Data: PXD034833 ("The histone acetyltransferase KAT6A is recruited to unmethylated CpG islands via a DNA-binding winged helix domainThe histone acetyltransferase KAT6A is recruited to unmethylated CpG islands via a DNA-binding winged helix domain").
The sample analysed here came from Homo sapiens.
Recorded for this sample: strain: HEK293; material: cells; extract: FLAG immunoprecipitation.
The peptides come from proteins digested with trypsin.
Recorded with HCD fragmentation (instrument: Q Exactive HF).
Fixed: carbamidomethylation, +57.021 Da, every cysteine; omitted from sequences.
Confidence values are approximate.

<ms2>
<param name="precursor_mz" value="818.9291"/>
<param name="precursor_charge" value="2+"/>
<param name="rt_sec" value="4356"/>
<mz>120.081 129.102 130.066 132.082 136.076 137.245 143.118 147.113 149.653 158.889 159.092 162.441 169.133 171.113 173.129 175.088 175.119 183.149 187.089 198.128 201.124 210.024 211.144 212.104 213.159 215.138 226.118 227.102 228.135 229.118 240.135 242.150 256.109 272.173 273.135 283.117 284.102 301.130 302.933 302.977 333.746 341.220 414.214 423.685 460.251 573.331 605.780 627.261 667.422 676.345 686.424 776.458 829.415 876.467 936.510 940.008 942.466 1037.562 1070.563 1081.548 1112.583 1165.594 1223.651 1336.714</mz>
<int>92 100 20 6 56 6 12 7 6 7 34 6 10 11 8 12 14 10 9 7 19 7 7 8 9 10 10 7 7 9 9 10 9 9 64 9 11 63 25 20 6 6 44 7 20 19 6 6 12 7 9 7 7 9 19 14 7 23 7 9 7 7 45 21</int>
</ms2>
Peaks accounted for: 147.113 (y1+ +K) | 460.251 (y4+ +NQA) | 573.331 (y5+ +I) | 686.424 (y6+ +I) | 936.510 (y8+ +SY) | 1037.562 (y9+ +T) | 1223.651 (y10+ +W) | 1336.714 (y11+ +I) | 301.130 (b2+ +NW) | 414.214 (b3+ +I) | 129.102 (y1-H2O+) | 201.124 (y2-NH3+) | 283.117 (b2-H2O+) | 284.102 (b2-NH3+) | 273.135 (a2+) | 228.135 (int. IN) | 341.220 (int. IIN) | 136.076 (immonium Y) | 159.092 (immonium W)
Top hit: NWIWTSYIINQAK
Chance of being right: 99%
Next best: n/a
Mods: none
Elemental formula: C78H113N19O20
Error: +1.7 ppm
Explained intensity: 53%
Cleavages seen: 8 of 12
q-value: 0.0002
Source protein: General transcription factor 3C polypeptide 1 (GTF3C1, Q12789)
Location: 1130-1142